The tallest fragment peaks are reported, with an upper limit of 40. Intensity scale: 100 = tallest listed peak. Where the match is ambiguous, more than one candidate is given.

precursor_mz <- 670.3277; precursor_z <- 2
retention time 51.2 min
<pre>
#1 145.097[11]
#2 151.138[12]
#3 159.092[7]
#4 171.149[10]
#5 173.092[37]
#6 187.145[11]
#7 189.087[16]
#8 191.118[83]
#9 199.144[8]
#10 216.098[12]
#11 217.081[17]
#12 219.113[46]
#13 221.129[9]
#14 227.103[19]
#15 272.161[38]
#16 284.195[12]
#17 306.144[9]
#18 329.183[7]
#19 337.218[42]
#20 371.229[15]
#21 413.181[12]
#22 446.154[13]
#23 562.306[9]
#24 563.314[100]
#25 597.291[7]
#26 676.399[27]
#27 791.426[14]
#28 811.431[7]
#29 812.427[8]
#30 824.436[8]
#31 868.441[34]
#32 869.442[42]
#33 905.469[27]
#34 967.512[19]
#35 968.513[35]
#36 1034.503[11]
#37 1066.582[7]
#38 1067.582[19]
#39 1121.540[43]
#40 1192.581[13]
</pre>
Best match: FASENDLPEWK(+4.03) (0.99)
PTMs: a SILAC label on K11 | Elemental formula: C61H82[2H]4N14O20 | Protein match: Ran-specific GTPase-activating protein (RANBP1, P43487) | Residues: 58-68 | Order not fixed by the main ion series: P8-E9
Explained peaks:
563.314  y4
191.118  a2
219.113  b2
1121.540  y9
337.218  y2
676.399  y5
905.469  y7
227.103  internal PE
217.081  internal SE
189.087  internal SE-CO
791.426  y6
1192.581  y10
446.154  internal SEND
151.138  y1
413.181  internal PEW
1034.503  y8
306.144  b3
159.092  Imm-W

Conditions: Sampled organism(s): Homo sapiens. Conditions of this sample: strain: HAP1; material: cells; dose: 5 µM; time: 4 hours; extract: diGly (ubiquitin remnant) peptide enrichment. Protein cleavage by trypsin. These are HCD spectra acquired on Q Exactive Plus.